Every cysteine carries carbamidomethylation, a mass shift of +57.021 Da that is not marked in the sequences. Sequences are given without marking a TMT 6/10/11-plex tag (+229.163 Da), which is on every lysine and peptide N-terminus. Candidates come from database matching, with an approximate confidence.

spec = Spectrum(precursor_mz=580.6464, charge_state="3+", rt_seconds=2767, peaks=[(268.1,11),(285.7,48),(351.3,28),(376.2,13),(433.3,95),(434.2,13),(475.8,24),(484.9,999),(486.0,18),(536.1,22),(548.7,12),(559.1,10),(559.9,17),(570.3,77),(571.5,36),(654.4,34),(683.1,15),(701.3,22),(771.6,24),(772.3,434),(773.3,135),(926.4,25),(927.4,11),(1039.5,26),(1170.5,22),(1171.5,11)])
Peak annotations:
484.9 → y7 2+
772.3 → b6
773.3 → b6 13C
433.3 → y2
570.3 → y3
285.7 → y3 2+
571.5 → y3 13C
654.4 → b11 2+
351.3 → y4 2+
1039.5 → b9
926.4 → b8
475.8 → y7-H2O 2+
701.3 → y4
1170.5 → b10
376.2 → y1
434.2 → y2 13C
1171.5 → b10 13C
927.4 → b8 13C
Proposed sequence: QQGGGDPGLMHGK, 99%
Modified residues: only the fixed ones
Molecular formula: C68[13C]8H124N20[15N]2O22S
Precursor mass error: -1.0 ppm
Intensity explained: 94%
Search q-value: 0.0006
Source protein: Retinol dehydrogenase 14 (Rdh14, Q9ERI6)
Protein positions: 33-45
Species: Mus musculus
Neutral mass: 1738.917 Da
Order not shown by the fragments: Q1-D6, P7-G8

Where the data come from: Origin (species): Mus musculus. For digestion, trypsin was used. Spectra were recorded on Orbitrap Fusion Lumos using CID fragmentation. MS2 resolution: low (0.5 m/z tolerance).